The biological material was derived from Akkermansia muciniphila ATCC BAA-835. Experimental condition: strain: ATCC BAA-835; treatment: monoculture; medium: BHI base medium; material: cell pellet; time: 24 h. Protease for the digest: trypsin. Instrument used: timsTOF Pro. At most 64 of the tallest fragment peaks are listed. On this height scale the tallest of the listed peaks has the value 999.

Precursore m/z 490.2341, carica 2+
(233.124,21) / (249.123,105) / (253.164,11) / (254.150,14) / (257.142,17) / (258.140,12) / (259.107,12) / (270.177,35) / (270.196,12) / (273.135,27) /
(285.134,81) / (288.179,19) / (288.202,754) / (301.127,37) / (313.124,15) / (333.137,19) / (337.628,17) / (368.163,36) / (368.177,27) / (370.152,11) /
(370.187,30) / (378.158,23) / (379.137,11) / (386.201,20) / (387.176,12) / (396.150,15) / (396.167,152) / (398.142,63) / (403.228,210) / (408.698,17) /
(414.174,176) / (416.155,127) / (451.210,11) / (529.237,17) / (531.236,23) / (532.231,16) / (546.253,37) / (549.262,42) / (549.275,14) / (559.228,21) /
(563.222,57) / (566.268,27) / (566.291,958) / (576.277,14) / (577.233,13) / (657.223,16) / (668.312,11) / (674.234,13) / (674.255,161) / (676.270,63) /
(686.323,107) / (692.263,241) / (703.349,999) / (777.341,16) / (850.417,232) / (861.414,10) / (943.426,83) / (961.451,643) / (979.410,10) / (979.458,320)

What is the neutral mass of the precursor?
Subtract 1.00728 from the m/z and multiply the result by 2: 978.454 Da.

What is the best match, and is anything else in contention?
- EFHYDIR [high, 99%]

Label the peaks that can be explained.
249.123	a2
259.107	b2-H2O
273.135	int(HY-CO)
285.134	int(FH)
288.202	y2
301.127	int(HY)
337.628	b5-H2O^2
386.201	y3-NH3
396.167	b3-H2O
403.228	y3
414.174	b3
416.155	int(HYD)
529.237	int(HYDI)
549.262	y4-NH3
559.228	b4-H2O
563.222	int(FHYD)
566.291	y4
577.233	b4
674.255	b5-H2O
686.323	y5-NH3
692.263	b5
703.349	y5
850.417	y6
979.458	prec

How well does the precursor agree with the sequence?
The theoretical value, m/z 490.2352, yields a relative error of -2.3 ppm.

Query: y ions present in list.
y2, y3, y4, y5 and y6.

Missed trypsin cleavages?
Missed cleavages: none.